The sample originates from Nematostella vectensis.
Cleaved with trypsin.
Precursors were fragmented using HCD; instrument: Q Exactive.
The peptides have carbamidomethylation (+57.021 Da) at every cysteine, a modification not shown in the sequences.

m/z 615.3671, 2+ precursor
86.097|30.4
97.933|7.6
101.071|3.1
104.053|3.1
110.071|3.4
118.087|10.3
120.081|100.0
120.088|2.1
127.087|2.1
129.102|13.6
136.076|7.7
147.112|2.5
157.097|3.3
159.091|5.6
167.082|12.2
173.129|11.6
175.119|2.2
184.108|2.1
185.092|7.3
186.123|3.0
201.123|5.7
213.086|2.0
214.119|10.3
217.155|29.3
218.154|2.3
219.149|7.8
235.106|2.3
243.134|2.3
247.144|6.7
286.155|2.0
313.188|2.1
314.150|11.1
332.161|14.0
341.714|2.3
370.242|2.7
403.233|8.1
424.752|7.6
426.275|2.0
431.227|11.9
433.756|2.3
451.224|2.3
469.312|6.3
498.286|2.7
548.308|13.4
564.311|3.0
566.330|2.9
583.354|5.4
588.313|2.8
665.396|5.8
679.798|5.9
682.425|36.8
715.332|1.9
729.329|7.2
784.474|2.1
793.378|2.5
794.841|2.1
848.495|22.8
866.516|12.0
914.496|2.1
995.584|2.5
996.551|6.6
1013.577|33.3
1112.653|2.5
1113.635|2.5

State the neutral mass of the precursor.
Applying (m/z − 1.00728) × 2 yields 1228.720 Da.

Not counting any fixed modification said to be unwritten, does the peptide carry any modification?
The answer is no.

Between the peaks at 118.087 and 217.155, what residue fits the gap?
The difference is 99.068, which corresponds to valine (V), residue mass 99.068.

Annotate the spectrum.
immonium L/I 86.097, immonium Q 101.071, y1 118.087, immonium F 120.081, int PS-CO 157.097, int PS-H2O 167.082, int PS 185.092, int VN-CO 186.123, int VN 214.119, y2 217.155, int FV-CO 219.149, int SF 235.106, int FV 247.144, int VNV 313.188, int PSF-H2O 314.150, int PSF 332.161, b6^2 341.714, b3 370.242, b8-H2O^2 424.752, int VPSF 431.227, b8^2 433.756, b4 469.312, b9-H2O^2 498.286, y5 548.308, b5-NH3 566.330, b5 583.354, b6-NH3 665.396, b6 682.425, b8-H2O 848.495, b8 866.516, b9-H2O 995.584, b9-NH3 996.551, b9 1013.577, b10 1112.653

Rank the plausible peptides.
{"KQLVNVPSFVV": "confident"}